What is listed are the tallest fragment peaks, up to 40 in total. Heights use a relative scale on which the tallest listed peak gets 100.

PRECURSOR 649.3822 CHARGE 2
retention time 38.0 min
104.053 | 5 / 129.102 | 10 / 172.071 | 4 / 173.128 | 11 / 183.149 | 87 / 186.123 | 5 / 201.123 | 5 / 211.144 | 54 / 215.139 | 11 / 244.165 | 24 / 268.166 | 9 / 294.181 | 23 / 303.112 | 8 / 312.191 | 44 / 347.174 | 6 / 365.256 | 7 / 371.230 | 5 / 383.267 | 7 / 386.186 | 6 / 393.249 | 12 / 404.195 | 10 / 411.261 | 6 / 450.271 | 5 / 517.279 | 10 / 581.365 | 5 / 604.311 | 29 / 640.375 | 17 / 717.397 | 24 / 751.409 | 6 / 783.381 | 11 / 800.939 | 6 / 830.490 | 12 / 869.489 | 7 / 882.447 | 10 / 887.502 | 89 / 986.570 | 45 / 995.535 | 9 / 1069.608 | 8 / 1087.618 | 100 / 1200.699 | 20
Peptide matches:
1. PLTVGLISLGCPK | 0.99
Modified residues: none; Chemical formula: C59H104N14O16S; Error: +1.8 ppm; Explained intensity: 88%; Bond coverage: 10 of 12; Protein match: Ribosomal protein uS12 methylthiotransferase RimO (rimO, B2ULZ9); Residues whose order the peaks leave open: G5-L6, P12-K13
Ions assigned: y1-18 129.102 | internal TV-28 173.128 | a2 183.149 | internal TV 201.123 | b2 211.144 | internal LT 215.139 | y2 244.165 | b3-18 294.181 | b3 312.191 | y3 347.174 | internal LTVG 371.230 | a4 383.267 | y4-18 386.186 | b4-18 393.249 | y4 404.195 | b4 411.261 | b5-18 450.271 | y5 517.279 | b6 581.365 | y6 604.311 | precursor-18(2+) 640.375 | y7 717.397 | y9-18 869.489 | y9 887.502 | y10 986.570 | y11-18 1069.608 | y11 1087.618 | y12 1200.699
Probable co-eluting peptide: NGMLVAQDFFR/2 at m/z 649.32, with b2 172.071 | b3 303.112 | y6 783.381 | y7 882.447 | y8 995.535

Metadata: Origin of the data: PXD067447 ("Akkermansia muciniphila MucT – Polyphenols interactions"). The biological source of the sample is Akkermansia muciniphila ATCC BAA-835. Conditions of this sample: strain: MucT (ATCC BAA-835); material: cells; medium: basal medium; treatment: vehicle control; time: 21 h. The digest was prepared with trypsin. Fragmentation by HCD; spectra measured on Orbitrap Exploris 480.